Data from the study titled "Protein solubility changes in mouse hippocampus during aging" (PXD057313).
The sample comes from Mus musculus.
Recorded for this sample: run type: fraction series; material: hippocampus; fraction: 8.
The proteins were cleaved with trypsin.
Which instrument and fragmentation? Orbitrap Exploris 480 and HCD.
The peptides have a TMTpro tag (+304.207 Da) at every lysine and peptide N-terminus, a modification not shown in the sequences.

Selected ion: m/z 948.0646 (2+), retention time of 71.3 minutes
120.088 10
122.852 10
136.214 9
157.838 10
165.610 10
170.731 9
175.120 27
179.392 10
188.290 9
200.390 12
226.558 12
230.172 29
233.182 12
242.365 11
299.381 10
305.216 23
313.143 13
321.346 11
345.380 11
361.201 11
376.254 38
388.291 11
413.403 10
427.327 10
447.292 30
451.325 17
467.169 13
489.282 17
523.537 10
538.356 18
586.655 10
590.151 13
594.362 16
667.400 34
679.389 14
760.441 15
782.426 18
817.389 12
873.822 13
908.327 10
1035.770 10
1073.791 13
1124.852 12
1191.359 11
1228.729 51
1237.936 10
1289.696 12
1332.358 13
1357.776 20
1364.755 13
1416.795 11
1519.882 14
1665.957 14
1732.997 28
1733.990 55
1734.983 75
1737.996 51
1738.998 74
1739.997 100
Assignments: y1 at 451.325 | y2 at 538.356 | y3 at 667.400 | y4 at 782.426 | y8 at 1519.882 | y8(2+) at 760.441 | b1 at 376.254 | b2 at 447.292 | b3 at 594.362 | b6 at 1228.729 | b7 at 1357.776 | b7(2+) at 679.389 | intact tag at 305.216
Rank 1: AAFSKDESK
How sure: firm
Mods: only the fixed ones
Elemental formula: C66[13C]21H142N14[15N]6O25
Precursor mass error: +8.7 ppm
Explained intensity: 26%
Protein: Neural cell adhesion molecule 1 (Ncam1, P13595)
Measured neutral mass: 1894.115 Da
Order taken from the database: S4-K5